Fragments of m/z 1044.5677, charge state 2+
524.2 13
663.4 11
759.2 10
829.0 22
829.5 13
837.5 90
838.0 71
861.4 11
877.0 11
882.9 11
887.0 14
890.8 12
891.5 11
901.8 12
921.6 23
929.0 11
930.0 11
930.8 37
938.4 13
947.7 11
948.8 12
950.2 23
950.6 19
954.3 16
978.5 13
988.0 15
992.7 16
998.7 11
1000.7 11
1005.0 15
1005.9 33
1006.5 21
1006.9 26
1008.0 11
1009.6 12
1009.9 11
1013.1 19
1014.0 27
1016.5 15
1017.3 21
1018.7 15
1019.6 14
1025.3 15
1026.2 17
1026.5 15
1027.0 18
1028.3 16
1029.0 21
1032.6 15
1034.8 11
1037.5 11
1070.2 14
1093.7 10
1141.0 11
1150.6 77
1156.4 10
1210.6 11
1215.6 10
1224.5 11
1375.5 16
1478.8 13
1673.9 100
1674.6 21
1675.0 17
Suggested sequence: TLTVPVNNVISPSYEEVVK - good, 90%
Bonds covered: 5 of 18
Observed mass: 2087.121 Da
Ion assignments:
1673.9 → y15
837.5 → y15 2+
1150.6 → y10
921.6 → b9-NH3
950.6 → y8
887.0 → y16 2+
938.4 → b9
1037.5 → y9

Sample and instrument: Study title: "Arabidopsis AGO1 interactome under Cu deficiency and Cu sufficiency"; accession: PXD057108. Origin (species): Arabidopsis thaliana. The sample: strain: Col-0; material: seedlings; time: 12 days growth; extract: Strep-Tactin affinity purification of TST-AGO1 complexes. Digest: trypsin. Instrument: Orbitrap Fusion; fragmentation: CID. Fragment masses are of low resolution, good to about 0.5 m/z.